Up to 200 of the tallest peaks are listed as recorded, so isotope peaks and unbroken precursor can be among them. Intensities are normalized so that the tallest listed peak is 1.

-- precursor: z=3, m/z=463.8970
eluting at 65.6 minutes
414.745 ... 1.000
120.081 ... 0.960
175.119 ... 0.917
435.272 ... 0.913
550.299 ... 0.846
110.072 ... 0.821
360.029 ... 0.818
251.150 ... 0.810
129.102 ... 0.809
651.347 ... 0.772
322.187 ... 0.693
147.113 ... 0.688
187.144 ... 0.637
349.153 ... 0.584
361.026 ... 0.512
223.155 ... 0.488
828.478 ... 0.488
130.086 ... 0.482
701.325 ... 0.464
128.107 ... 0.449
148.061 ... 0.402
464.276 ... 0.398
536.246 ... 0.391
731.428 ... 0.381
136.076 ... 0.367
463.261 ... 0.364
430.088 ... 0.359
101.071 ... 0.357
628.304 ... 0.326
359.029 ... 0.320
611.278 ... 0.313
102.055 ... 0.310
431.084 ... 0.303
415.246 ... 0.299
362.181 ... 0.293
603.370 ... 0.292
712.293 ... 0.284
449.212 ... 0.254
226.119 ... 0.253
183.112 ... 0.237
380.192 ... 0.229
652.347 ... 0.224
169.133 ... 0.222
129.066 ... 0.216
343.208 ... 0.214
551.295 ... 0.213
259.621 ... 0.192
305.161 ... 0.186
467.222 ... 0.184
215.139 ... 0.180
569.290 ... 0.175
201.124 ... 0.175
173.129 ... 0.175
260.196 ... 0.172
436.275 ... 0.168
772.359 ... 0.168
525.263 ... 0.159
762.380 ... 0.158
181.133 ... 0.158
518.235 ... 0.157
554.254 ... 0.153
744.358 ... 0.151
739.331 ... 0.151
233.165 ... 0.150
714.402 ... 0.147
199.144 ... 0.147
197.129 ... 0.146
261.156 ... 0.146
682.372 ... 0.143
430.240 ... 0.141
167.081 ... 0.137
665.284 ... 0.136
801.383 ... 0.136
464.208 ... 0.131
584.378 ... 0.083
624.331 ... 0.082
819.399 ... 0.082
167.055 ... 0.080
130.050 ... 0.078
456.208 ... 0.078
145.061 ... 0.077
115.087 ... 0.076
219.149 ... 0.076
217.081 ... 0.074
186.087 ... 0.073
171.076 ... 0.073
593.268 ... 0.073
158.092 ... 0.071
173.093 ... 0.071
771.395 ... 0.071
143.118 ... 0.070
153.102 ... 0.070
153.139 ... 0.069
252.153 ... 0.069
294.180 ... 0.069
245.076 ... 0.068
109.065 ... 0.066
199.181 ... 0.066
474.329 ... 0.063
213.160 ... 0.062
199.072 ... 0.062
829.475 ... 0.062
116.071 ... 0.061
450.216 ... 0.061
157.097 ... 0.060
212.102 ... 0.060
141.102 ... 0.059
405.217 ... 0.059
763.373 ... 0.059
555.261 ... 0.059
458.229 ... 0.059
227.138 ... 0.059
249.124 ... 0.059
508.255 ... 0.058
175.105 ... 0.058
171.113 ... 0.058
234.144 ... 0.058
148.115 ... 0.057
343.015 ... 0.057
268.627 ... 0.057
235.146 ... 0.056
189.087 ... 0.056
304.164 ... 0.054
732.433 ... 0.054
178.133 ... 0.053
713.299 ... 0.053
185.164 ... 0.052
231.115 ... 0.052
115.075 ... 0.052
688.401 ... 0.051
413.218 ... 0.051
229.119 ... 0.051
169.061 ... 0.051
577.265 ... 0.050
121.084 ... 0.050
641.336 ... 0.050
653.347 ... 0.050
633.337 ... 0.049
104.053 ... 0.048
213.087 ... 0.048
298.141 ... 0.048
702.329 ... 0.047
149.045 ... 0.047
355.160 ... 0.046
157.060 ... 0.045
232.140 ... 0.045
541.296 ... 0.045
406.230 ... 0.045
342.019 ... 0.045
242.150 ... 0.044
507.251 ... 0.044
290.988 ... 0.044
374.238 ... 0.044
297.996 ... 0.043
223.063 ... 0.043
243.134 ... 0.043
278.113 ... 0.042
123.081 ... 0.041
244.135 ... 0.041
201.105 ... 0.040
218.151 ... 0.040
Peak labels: 175.12 y1 +R, 322.19 y2 +F, 435.27 y3 +I, 550.30 y4 +D, 651.35 y5 +T, 251.15 b2 +HL, 380.19 b3 +E, 467.22 b4 +S, 554.25 b5 +S, 611.28 b6 +G, 739.33 b7 +Q, 158.09 y1-NH3, 305.16 y2-NH3, 633.34 y5-H2O, 762.38 y6-NH3, 819.40 y7-NH3, 362.18 b3-H2O, 449.21 b4-H2O, 536.25 b5-H2O, 268.63 b5-H2O++, 593.27 b6-H2O, 223.16 a2, 101.07 imm(Q), 102.06 imm(E), 110.07 imm(H), 120.08 imm(F), 121.08 imm(F) 13C, 252.15 b2 13C, 436.28 y3 13C, 450.22 b4-H2O 13C, 555.26 b5 13C, 652.35 y5 13C, 653.35 y5 13C2
Matches: {"HLESSGQTDIFR": 0.99}
Modifications: none | Elemental formula: C59H92N18O21 | Bond coverage: 10 of 11 | From protein: Spermatogenesis-defective protein 39 homolog (Vipas39, Q8BGQ1) | Location: 307-318 | Protein's organism: Mus musculus | Order not shown by the fragments: H1-L2

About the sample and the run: The biological source of the sample is Mus musculus. Sample details: material: whole brain lysate immunoprecipitate; treatment: control IgG IP; extract: gel plug in-gel tryptic digest. Peptides were generated by digestion with trypsin. Measured on Q Exactive Plus.